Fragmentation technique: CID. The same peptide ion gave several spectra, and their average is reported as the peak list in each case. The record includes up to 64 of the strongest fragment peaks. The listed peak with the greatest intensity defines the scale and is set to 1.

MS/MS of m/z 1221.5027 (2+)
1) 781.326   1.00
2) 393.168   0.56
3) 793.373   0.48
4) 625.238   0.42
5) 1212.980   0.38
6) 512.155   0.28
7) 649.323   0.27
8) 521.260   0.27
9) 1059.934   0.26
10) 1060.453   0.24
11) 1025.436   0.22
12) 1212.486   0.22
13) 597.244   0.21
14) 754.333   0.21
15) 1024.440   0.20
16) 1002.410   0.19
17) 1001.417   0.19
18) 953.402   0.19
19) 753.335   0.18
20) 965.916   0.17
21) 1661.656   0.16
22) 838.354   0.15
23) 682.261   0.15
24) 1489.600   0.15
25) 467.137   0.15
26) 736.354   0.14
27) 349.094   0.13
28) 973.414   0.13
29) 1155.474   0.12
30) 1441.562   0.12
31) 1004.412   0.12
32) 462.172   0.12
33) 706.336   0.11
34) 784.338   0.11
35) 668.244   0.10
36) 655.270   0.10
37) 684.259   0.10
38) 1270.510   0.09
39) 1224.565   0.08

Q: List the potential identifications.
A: YC[Carbamidomethyl]GMLGVGYGDNMAC[Carbamidomethyl]GSQKPYGG (0.99)

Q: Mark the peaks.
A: 393.17 y_4; 521.26 y_5 +K; 649.32 y_6 +Q; 736.35 y_7 +S; 793.37 y_8 +G; 953.40 y_9 +C[Carbamidomethyl]; 1024.44 y_10 +A; 1155.47 y_11 +M; 1441.56 y_14 +GDN; 1661.66 y_16 +GY; 965.92 y_19^2 +LGV; 1059.93 y_21^2 +GM; 512.16 b_4; 625.24 b_5 +L; 682.26 b_6 +G; 781.33 b_7 +V; 838.35 b_8 +G; 1001.42 b_9 +Y; 1489.60 b_14; 684.26 y_13-NH3^2; 597.24 a_5; 753.34 a_7; 973.41 a_9; 1212.49 p-H2O^2; 1212.98 p-NH3^2; 349.09 internal C[Carbamidomethyl]GM; 462.17 internal C[Carbamidomethyl]GML; 1002.41 b_9 M+1; 1025.44 y_10 M+1; 1060.45 y_21^2 M+1

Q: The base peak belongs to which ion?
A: The annotation at m/z 781.326 is b_7, which stands for the first 7 residues (YCGMLGV), charge 1+.